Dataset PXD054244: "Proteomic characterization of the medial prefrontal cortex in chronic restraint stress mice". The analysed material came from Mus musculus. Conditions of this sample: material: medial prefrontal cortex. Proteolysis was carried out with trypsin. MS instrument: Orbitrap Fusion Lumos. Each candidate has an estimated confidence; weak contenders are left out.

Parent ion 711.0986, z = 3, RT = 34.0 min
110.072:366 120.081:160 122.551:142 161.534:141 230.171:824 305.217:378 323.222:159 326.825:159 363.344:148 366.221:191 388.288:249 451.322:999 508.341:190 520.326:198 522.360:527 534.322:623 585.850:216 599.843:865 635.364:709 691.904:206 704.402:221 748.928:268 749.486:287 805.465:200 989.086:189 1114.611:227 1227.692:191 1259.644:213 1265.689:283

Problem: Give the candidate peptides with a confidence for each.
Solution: [+304.2071]-K[+304.2071]SNEMAINLAK[+304.2071]
Conf.: 0.99

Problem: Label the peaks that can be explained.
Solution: {"451.322": "y1", "522.360": "y2", "749.486": "y4", "534.322": "b4²⁺", "599.843": "b5²⁺", "635.364": "b6²⁺", "691.904": "b7²⁺", "748.928": "b8²⁺", "805.465": "b9²⁺", "305.217": "cleaved tag"}

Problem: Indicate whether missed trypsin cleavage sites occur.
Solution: The enzyme failed to cut after K1, giving a count of 1.

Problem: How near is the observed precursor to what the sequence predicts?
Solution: The deviation from the calculated m/z of 711.0957 is +4.1 ppm.

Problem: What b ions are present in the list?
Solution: b4, b5, b6, b7, b8 and b9.

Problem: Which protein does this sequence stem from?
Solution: tRNA (guanine(27)-N(2))-dimethyltransferase (Trmt1l, A2RSY6), residues 606 to 616.